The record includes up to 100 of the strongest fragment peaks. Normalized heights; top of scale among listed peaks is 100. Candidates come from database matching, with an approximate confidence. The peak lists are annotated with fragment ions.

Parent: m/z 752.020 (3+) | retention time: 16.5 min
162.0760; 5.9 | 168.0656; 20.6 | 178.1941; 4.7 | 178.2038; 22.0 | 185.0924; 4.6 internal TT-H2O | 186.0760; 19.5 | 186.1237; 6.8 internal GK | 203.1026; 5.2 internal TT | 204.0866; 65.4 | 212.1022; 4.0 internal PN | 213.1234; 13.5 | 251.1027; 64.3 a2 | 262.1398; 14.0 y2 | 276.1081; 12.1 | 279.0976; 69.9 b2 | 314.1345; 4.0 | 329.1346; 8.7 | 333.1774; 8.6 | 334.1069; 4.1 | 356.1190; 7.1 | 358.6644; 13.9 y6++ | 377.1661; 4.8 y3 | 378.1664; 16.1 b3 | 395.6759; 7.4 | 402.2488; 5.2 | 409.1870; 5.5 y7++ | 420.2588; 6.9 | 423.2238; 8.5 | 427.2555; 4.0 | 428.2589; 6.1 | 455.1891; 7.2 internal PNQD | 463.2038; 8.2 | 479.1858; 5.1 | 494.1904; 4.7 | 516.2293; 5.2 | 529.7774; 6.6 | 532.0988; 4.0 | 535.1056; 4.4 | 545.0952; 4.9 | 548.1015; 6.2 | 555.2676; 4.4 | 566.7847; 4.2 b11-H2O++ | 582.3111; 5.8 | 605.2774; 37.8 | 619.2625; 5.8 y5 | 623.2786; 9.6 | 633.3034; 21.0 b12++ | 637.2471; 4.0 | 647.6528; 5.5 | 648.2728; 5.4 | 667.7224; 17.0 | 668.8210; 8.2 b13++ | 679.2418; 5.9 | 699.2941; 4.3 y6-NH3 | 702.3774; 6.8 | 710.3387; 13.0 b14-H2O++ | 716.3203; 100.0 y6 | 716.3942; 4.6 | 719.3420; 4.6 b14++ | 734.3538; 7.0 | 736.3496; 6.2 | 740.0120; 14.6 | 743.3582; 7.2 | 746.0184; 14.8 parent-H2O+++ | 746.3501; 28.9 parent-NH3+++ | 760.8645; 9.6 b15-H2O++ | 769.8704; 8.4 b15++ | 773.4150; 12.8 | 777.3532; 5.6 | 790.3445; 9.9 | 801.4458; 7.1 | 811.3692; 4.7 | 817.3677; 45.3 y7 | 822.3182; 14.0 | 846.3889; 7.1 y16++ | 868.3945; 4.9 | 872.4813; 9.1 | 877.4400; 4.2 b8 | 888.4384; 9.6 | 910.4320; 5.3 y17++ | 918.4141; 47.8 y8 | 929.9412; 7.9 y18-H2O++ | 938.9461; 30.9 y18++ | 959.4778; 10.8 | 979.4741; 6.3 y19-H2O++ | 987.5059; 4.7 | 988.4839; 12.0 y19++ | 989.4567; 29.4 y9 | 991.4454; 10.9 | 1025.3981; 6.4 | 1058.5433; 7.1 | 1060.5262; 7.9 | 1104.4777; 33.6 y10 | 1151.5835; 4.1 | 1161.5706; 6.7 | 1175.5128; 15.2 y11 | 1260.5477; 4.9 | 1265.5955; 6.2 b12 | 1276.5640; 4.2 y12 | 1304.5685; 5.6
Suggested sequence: DYVGKAKDTTADATTPNQDDK - very high, 99%
Modified residues: none
Chemical formula: C93H148N26O39
Cleavages seen: 15 of 20
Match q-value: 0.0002
From protein: Uncharacterized protein (LOC112275912, A0A2K1IJ93)
Taxon: Physcomitrium patens
Observed mass: 2253.038 Da
Residues the ladder does not order: D1-Y2, A6-D8, N17-Q18, D20-K21

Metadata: The material is from Physcomitrium patens. Experimental condition: material: gametophore; extract: endogenous peptides. Peptides analyzed as is, no protease digest. Which instrument and fragmentation? Q Exactive HF and HCD.